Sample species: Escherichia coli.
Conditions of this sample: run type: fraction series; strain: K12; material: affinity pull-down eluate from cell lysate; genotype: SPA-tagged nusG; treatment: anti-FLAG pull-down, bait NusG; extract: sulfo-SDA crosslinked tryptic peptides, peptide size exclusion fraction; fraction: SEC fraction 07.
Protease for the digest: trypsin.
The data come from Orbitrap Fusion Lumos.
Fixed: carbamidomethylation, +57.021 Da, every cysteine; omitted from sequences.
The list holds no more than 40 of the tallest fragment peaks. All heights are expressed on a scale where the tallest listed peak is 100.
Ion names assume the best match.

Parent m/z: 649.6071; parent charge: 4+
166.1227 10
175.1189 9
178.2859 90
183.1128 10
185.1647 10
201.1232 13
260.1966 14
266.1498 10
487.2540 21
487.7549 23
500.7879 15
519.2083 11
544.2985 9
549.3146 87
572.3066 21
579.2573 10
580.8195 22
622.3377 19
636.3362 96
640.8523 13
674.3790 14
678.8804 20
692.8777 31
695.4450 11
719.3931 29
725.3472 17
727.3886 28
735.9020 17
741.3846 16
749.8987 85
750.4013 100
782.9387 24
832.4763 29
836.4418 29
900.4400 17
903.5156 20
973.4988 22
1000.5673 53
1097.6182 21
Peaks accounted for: {"260.1966": "y2+", "719.3931": "y7+", "832.4763": "y8+", "903.5156": "y9+", "1000.5673": "y10+", "500.7879": "y10++", "1097.6182": "y11+", "549.3146": "y11++", "836.4418": "b7+", "973.4988": "b8+", "487.2540": "b8++", "572.3066": "b10++", "636.3362": "b11++", "692.8777": "b12++", "749.8987": "b13++", "741.3846": "b13-NH3++", "183.1128": "internal LS-H2O", "201.1232": "internal LS", "266.1498": "internal PPA", "487.7549": "b8++ iso1", "750.4013": "b13++ iso1"}
Rank 1: RALANFYHLGQLNPPALSGSDILK (confidence 90%)
Modifications: none | Molecular formula: C118H187N33O33 | Precursor error: +0.9 ppm | Explained intensity: 68% | Taxon: Escherichia coli | Order not shown by the fragments: R1-Y7, L9-G10, S18-I22, L23-K24